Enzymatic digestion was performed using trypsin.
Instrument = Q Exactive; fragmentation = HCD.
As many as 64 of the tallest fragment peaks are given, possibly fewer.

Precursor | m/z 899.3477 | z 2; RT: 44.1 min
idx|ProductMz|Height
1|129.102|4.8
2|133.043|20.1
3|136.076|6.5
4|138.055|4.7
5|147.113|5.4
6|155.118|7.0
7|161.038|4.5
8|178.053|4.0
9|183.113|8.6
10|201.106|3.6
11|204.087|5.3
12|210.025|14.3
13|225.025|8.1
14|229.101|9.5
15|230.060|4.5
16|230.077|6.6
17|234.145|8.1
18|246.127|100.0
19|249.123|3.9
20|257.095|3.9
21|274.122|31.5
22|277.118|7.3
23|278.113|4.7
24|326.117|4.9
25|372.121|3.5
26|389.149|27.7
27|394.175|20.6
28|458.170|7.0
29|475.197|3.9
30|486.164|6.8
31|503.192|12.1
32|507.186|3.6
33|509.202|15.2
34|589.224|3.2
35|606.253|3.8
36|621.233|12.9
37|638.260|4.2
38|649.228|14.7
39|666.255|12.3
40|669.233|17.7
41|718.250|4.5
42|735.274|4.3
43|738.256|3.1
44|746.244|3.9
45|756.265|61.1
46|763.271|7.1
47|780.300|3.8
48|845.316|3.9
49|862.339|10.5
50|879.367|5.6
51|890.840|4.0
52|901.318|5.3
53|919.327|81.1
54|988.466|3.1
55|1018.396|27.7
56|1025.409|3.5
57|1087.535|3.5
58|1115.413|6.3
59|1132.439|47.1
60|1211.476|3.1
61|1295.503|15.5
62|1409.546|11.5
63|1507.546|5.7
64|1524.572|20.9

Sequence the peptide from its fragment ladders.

The uncharged mass of the precursor at m/z 899.3477 (2+) is 1796.681 Da.

From a start of water plus a proton (19.018), the y ions read from the C-terminal end:
y1 147.113: +128.095 = K
y2 234.145: +87.032 = S
y3 394.175: +160.030 = C(+57.02)
y4 509.202: +115.027 = D
y5 669.233: +160.031 = C(+57.02)
y6 756.265: +87.032 = S
y7 919.327: +163.062 = Y
y8 1018.396: +99.069 = V
y9 1132.439: +114.043 = N
y10 1295.503: +163.064 = Y
y11 1409.546: +114.043 = N
y12 1524.572: +115.026 = D
The last y ion falls 273.12 short of MH+, which corresponds to a gap that fits C(+57.02) + L/I, or S + W (order open)

b ladder from the N-terminus, baseline proton = 1.007:
b2 274.122: +273.115 = a gap that fits C(+57.02) + L/I, or S + W (order open)
b3 389.149: +115.027 = D
b4 503.192: +114.043 = N
b5 666.255: +163.063 = Y
b6 780.300: +114.045 = N
b7 879.367: +99.067 = V

Reading, N- to C-terminus: [gap 273.115]DNYNVYSC(cam)DC(cam)SK (unresolved stretches are given as masses).

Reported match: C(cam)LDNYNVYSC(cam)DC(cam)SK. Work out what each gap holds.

C(cam)L weighs 273.115, for the gap of 273.115.
The whole peptide comes to 1796.680 Da, against 1796.681 measured.

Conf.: 0.99
Ion assignments: 129.102 y1-H2O, 133.043 a1, 136.076 imm(Y), 147.113 y1, 230.077 internal-DN, 234.145 y2, 246.127 a2, 274.122 b2, 278.113 internal-NY, 389.149 b3, 394.175 y3, 475.197 a4, 486.164 b4-NH3, 503.192 b4, 507.186 internal-DNYN, 509.202 y4, 638.260 a5, 649.228 b5-NH3, 666.255 b5, 669.233 y5, 738.256 y6-H2O, 756.265 y6, 763.271 b6-NH3, 780.300 b6, 862.339 b7-NH3, 879.367 b7, 890.840 prec-NH3++, 901.318 y7-H2O, 919.327 y7, 1018.396 y8, 1025.409 b8-NH3, 1115.413 y9-NH3, 1132.439 y9, 1295.503 y10, 1409.546 y11, 1507.546 y12-NH3, 1524.572 y12